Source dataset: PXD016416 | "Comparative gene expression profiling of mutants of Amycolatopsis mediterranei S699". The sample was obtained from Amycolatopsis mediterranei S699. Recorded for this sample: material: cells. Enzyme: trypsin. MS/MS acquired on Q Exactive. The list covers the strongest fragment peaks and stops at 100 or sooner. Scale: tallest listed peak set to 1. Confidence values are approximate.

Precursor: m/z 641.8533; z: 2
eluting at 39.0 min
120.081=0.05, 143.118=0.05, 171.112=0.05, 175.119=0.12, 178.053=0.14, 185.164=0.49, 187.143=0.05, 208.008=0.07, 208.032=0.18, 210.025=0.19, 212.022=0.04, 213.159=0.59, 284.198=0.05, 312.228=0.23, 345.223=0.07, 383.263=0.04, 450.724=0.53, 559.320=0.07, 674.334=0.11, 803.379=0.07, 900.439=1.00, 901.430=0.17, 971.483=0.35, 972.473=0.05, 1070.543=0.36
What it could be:
1. LVVAPEDVDAVR [confident]
Mods: none
Monoisotopic mass: 1281.6929 Da
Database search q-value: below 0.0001
Protein: SARP family transcriptional regulator (RAM_00135, A0A9R0NQ20)
Residues: 88-99
Neutral mass: 1281.692 Da
Order not fixed by the main ion series: L1-V2, V8-D9, A10-V11
Fragment matches: 143.118 int(VA-CO), 171.112 int(VA), 175.119 y1, 185.164 a2, 213.159 b2, 312.228 b3, 345.223 y3, 383.263 b4, 450.724 y8++, 559.320 y5, 674.334 y6, 803.379 y7, 900.439 y8, 971.483 y9, 1070.543 y10